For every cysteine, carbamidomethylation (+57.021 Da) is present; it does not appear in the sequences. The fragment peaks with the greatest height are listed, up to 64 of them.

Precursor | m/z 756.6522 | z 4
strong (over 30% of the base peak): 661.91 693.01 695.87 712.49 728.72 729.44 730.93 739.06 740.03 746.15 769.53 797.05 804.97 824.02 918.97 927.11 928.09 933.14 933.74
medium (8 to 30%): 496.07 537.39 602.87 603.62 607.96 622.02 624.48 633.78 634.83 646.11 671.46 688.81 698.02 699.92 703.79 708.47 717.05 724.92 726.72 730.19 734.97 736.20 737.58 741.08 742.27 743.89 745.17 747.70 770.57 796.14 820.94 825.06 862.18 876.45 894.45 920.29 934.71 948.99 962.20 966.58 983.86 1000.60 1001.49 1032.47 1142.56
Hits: {"LNPLVSSLSLYDIANTPGVAADVSHVNTR": "90%"}
Mods: none | Precursor mass error: +2.4 ppm | Bonds covered: 8 of 28 | Source protein: Malate dehydrogenase (KP509_16G039200, A0A8T2SYX5) | Location: 40-68 | Species: Ceratopteris richardii | Order taken from the database: L1-N2, P3-V5, S7-L10, D12-I13, T16-R29
Peak assignments: 712.49 (y14(2+)) | 769.53 (y15(2+)) | 804.97 (y16(2+)) | 918.97 (y18(2+)) | 1000.60 (y19(2+)) | 933.14 (y27(3+)) | 537.39 (b5) | 624.48 (b6) | 743.89 (b14(2+))

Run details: Source organism: Ceratopteris richardii. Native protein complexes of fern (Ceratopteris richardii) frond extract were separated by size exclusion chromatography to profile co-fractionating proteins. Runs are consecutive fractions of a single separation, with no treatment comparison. Recorded for this sample: run type: fraction series; material: frond extract; extract: native extract, size exclusion chromatography. The digest was prepared with trypsin. The measurements were made on Orbitrap Fusion. Fragment masses are of low resolution, good to about 0.5 m/z.